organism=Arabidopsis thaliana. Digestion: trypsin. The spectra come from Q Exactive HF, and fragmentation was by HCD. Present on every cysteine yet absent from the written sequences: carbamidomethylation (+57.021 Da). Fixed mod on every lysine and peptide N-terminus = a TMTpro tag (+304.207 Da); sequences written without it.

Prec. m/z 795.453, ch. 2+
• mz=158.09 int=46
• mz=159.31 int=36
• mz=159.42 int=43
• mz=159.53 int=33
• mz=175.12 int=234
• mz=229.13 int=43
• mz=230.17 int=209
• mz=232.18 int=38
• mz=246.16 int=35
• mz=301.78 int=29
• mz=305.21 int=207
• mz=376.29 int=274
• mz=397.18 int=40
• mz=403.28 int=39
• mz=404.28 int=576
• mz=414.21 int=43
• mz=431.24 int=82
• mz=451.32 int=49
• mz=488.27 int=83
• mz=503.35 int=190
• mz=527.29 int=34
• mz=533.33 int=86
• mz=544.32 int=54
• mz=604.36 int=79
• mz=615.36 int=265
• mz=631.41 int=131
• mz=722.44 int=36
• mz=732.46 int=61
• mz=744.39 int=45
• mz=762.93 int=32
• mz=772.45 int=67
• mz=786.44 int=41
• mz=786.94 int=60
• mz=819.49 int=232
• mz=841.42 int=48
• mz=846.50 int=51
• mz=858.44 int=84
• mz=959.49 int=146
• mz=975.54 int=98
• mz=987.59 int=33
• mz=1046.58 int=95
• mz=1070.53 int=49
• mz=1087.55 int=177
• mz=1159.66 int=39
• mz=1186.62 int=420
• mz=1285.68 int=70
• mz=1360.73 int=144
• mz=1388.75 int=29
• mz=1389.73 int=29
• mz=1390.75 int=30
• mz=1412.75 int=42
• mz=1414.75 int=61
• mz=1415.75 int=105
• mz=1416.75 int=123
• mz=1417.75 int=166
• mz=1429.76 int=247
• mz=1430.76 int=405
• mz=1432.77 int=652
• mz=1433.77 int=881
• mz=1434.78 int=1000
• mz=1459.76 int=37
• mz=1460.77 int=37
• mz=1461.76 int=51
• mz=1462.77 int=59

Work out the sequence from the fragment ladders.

The neutral mass of the precursor (m/z 795.453, 2+) is 1588.891 Da.

y fragments, read from the C-terminus, starting with one water and one proton (19.018):
y1 175.12: +156.10 = R
y2 246.16: +71.04 = A
y4 431.24: +185.08 = tentatively A + N, or G + Q, order unknown
y5 544.32: +113.08 = L/I
y6 615.36: +71.04 = A
y7 744.39: +129.03 = E
y8 858.44: +114.05 = N
y9 959.49: +101.05 = T
y10 1087.55: +128.06 = Q
y11 1186.62: +99.07 = V
Subtract the last y ion from the whole peptide (MH+): 403.28 = V with the terminal +304.21

b series, reading in from the N-terminus, initial value a proton (1.007):
b1 404.28: +403.27 = V with the terminal +304.21
b2 503.35: +99.07 = V
b3 631.41: +128.06 = Q
b4 732.46: +101.05 = T
b5 846.50: +114.04 = N
b6 975.54: +129.04 = E
b7 1046.58: +71.04 = A
b8 1159.66: +113.08 = L/I

These steps get as far as VVQTNEAL[185.08 Da]AR, leaving the gaps open. Leu and Ile weigh the same, so both are written L.

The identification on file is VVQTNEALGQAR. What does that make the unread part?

185.08 = GQ (calculated 185.080)
The whole peptide comes to 1588.886 Da, against 1588.891 measured.

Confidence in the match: 99%
Ion assignments: y1-NH3 (158.09), y1 (175.12), y2-NH3 (229.13), y2 (246.16), tag ion (305.21), a1 (376.29), b1 (404.28), y4-NH3 (414.21), y4 (431.24), b2 (503.35), y5-NH3 (527.29), y5 (544.32), y6 (615.36), b3 (631.41), b4 (732.46), y7 (744.39), parent-H2O(2+) (786.44), parent-NH3(2+) (786.94), y8-NH3 (841.42), b5 (846.50), y8 (858.44), y9 (959.49), b6 (975.54), b7 (1046.58), y10-NH3 (1070.53), y10 (1087.55), b8 (1159.66), y11 (1186.62)